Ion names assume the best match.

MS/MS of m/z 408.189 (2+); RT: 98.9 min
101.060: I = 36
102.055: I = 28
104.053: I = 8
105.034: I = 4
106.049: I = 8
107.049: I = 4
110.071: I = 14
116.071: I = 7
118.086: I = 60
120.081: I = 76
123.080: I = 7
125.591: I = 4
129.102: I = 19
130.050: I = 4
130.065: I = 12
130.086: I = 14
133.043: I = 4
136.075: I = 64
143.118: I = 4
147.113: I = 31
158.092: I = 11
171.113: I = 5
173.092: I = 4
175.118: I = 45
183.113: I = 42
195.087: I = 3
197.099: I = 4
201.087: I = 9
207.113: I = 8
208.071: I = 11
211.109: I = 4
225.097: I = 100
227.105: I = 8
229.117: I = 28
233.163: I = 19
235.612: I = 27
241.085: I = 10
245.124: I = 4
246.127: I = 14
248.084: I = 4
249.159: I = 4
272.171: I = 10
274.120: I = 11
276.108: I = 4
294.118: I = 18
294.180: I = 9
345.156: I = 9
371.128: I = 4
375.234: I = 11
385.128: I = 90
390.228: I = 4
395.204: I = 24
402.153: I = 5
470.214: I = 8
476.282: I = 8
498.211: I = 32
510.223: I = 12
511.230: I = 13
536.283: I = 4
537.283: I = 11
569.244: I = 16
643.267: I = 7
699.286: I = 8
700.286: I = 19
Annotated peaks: 102.055 imm. E, 110.071 imm. H, 118.086 y1, 133.043 imm. C(cam), 225.097 b2, 229.117 y2-H2O, 345.156 internal C(cam)IA, 385.128 b3, 470.214 a4, 498.211 b4, 569.244 b5
Likeliest peptide: SHC(cam)IAEV
Probability correct: 0.95
Also possible: none
Modified residues: carbamidomethylation on C3 | Molecular formula: C33H54N10O12S | Calculated mass: 814.3643 Da | Matched intensity: 35% | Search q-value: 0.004 | Neutral mass: 814.363 Da | Specificity: one end was not made by the enzyme

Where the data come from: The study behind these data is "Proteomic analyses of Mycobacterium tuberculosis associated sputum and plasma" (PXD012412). Organisms in this study: Mycobacterium tuberculosis and Homo sapiens. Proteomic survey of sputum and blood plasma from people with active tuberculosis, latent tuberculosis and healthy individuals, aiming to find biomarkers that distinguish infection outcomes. The sample: extract: FASP tryptic digest. The digestion used trypsin. The measurements used Q Exactive as the mass spectrometer and HCD for fragmentation.